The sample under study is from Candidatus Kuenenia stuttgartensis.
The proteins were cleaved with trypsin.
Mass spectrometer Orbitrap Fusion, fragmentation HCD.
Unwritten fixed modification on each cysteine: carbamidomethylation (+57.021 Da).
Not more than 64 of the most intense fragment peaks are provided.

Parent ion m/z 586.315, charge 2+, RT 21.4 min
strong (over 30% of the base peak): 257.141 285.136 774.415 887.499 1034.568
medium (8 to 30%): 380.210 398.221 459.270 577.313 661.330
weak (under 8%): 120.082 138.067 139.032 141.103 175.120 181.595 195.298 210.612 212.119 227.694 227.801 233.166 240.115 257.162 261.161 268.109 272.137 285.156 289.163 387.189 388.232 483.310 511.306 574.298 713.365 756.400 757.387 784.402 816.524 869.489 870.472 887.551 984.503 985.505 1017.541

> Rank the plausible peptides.
HFILSDAVNR (prob. 99%)

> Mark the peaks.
{"y8": 887.50, "b2": 285.14, "y9": 1034.57, "y7": 774.42, "a2": 257.14, "y4": 459.27, "b3-H2O": 380.21, "y6": 661.33, "b3": 398.22, "parent-H2O^2": 577.31, "y1": 175.12, "y5": 574.30, "internal FI-CO": 233.17, "b4": 511.31, "y2-NH3": 272.14, "internal FI": 261.16, "b6": 713.37, "b7": 784.40, "y8-NH3": 870.47, "F immonium": 120.08, "y2": 289.16, "y8-H2O": 869.49, "y9-NH3": 1017.54, "y7-NH3": 757.39, "y3": 388.23, "internal LSDA": 387.19, "a4": 483.31, "y7-H2O": 756.40, "internal AVN": 285.16}

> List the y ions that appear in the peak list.
y1, y2, y3, y4, y5, y6, y7, y8 and y9.

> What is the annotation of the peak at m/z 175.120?
Assignment for m/z 175.120: y1, i.e. the last residue (R), charge 1+.